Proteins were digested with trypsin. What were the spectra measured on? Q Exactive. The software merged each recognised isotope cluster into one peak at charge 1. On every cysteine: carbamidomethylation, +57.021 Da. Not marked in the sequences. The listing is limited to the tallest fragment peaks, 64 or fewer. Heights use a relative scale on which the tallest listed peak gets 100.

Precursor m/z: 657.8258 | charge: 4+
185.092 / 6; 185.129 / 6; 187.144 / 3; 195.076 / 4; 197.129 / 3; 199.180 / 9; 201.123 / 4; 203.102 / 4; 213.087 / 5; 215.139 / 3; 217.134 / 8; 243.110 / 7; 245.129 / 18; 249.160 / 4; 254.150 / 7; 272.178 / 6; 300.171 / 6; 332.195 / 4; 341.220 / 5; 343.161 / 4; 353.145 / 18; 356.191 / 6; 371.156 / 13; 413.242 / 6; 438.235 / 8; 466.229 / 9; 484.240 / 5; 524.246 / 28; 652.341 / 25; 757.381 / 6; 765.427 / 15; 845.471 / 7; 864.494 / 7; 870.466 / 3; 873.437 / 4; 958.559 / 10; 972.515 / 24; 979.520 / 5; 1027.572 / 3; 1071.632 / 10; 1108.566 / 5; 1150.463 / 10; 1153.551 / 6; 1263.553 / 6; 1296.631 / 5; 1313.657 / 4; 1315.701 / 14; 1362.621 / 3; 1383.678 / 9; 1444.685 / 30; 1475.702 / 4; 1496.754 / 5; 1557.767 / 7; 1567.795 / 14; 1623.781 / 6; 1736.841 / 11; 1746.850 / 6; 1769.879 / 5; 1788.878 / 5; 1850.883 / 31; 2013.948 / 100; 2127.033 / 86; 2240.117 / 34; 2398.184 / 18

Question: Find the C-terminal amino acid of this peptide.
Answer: Arginine, written R.

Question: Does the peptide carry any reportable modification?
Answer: No modification to report.

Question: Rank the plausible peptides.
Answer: ETGTLLYNLERDDEDVLKGYER
How sure: 99%

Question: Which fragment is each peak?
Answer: 187.144 -> int. TL-CO, 197.129 -> int. TL-H2O, 203.102 -> a2, 213.087 -> b2-H2O, 215.139 -> int. TL, 371.156 -> b4-H2O, 484.240 -> b5-H2O, 524.246 -> y4, 652.341 -> y5, 765.427 -> y6, 864.494 -> y7, 979.520 -> y8, 1108.566 -> y9, 1736.841 -> y14, 1850.883 -> y15, 2013.948 -> y16, 2127.033 -> y17, 2240.117 -> y18, 2398.184 -> y20

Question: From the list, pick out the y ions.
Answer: y4, y5, y6, y7, y8, y9, y14, y15, y16, y17, y18 and y20.

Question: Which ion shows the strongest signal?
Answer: That's y16 at m/z 2013.948, in other words the last 16 residues (YNLERDDEDVLKGYER), charge 1+.